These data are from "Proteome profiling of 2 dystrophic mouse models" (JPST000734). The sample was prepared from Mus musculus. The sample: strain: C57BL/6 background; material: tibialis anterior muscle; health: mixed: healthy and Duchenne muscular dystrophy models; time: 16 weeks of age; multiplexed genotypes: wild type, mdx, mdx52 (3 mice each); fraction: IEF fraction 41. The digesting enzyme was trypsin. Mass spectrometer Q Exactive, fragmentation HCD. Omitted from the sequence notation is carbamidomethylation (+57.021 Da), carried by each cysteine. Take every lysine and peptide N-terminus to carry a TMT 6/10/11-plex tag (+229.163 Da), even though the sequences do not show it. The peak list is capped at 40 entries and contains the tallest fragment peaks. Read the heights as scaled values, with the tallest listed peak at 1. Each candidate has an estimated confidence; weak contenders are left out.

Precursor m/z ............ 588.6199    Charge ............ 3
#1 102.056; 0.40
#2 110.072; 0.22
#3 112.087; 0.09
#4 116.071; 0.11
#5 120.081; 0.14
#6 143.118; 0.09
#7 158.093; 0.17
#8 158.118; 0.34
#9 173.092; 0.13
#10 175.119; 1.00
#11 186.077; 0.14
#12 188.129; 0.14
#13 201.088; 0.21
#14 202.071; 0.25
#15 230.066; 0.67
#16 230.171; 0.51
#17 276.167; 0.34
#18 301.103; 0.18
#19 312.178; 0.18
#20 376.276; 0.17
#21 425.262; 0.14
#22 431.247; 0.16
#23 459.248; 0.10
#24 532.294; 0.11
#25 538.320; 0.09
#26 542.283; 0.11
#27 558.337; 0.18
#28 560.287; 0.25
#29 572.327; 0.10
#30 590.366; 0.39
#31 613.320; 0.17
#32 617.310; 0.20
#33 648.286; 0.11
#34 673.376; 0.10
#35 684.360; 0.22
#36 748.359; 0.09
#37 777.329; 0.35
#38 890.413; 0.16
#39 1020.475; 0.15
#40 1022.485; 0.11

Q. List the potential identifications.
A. GSGEGTEEDTFLHR [99%]

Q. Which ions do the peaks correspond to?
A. 175.119 [y1]; 312.178 [y2]; 425.262 [y3]; 572.327 [y4]; 673.376 [y5]; 431.247 [b3]; 560.287 [b4]; 617.310 [b5]; 158.093 [y1-NH3]; 542.283 [b4-H2O]; 532.294 [a4]; 102.056 [imm. E]; 110.072 [imm. H]; 112.087 [imm. R-NH3]; 120.081 [imm. F]; 230.171 [intact tag]